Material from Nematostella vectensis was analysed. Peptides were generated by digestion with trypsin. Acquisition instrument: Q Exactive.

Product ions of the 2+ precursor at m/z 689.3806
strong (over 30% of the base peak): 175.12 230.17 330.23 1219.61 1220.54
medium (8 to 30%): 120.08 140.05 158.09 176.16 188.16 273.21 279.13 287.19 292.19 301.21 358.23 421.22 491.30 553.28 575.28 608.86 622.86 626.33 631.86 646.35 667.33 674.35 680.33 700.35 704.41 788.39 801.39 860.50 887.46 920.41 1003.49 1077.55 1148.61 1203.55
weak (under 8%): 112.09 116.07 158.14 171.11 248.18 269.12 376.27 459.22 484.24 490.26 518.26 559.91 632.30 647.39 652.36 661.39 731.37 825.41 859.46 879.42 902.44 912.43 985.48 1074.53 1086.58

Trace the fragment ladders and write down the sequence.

The precursor appears at m/z 689.3806 with charge 2+; its neutral mass is 1376.747 Da.

Stepping through the y ions from the C-terminus, beginning from water plus a proton (19.018):
y2 491.30: +472.28 = tentatively D + K(+229.16), order unknown
y(n) 647.39: +156.09 = tentatively R, or G + V, order unknown
y(n) 704.41: +57.02 = G
y(n) 860.50: +156.09 = tentatively R, or G + V, order unknown
y(n) 1077.55: +217.05 = tentatively C(+57.02) + G, order unknown
Going from the last y ion to the whole peptide (MH+): 300.20 = A with the terminal +229.16

The b series goes from the N-terminus, and its starting value is a proton (1.007):
b1 301.21: +300.20 = A with the terminal +229.16
b2 358.23: +57.02 = G
b3 518.26: +160.03 = C(+57.02)
b4 575.28: +57.02 = G
b5 674.35: +99.07 = V
b6 731.37: +57.02 = G
b7 788.39: +57.02 = G
b8 887.46: +99.07 = V
From: last b ion; to: whole peptide (MH+ - H2O); difference: 472.28 = tentatively D + K(+229.16), order unknown

What the steps support is [TMT6plex]-AGC[Carbamidomethyl]GVGGV<gap 472.28>; they leave the rest open.

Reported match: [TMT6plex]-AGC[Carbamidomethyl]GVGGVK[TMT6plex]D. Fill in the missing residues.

The gap of 472.28 is K[TMT6plex]D, calculated 472.285.
Calculated mass 1376.749 Da; observed 1376.747 Da.

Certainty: confident
Fragment matches: {"491.30": "y2", "647.39": "y4", "704.41": "y5", "860.50": "y7", "1077.55": "y9", "301.21": "b1", "358.23": "b2", "518.26": "b3", "575.28": "b4", "674.35": "b5", "731.37": "b6", "788.39": "b7", "887.46": "b8", "622.86": "b9^2+", "273.21": "a1", "330.23": "a2", "490.26": "a3", "646.35": "a5", "859.46": "a8", "230.17": "whole tag"}